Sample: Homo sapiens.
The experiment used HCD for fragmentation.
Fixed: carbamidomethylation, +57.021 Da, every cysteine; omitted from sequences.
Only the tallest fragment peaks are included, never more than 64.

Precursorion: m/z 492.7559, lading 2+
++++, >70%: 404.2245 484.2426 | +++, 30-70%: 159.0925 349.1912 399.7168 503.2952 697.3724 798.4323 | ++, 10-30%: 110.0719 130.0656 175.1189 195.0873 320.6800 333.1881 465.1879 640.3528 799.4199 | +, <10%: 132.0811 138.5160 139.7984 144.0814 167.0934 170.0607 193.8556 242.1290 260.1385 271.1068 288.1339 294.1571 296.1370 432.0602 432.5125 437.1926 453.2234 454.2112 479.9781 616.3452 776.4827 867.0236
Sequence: WTGHVAGTR
Assignment confidence: near certain, 99%
Molecular formula: C43H65N15O12; Monoisotopic mass: 983.4937 Da; Error: +3.6 ppm; Backbone bonds with an ion: 7 of 8; Source protein: Nicotinate-nucleotide pyrophosphorylase [carboxylating] (QPRT, Q15274); Taxon: Homo sapiens; Precursor neutral mass: 983.497 Da; Residues whose order the peaks leave open: G7-T8
Ions assigned:
110.07: H immonium
159.09: W immonium
167.09: internal GH-28
175.12: y1
195.09: internal GH
260.14: a2
288.13: b2
294.16: internal GHV
296.14: internal TGH
320.68: y6^2+
333.19: y3
349.19: y7^2+
399.72: y8^2+
404.22: y4
484.24: precursor-17^2+
503.30: y5
640.35: y6
697.37: y7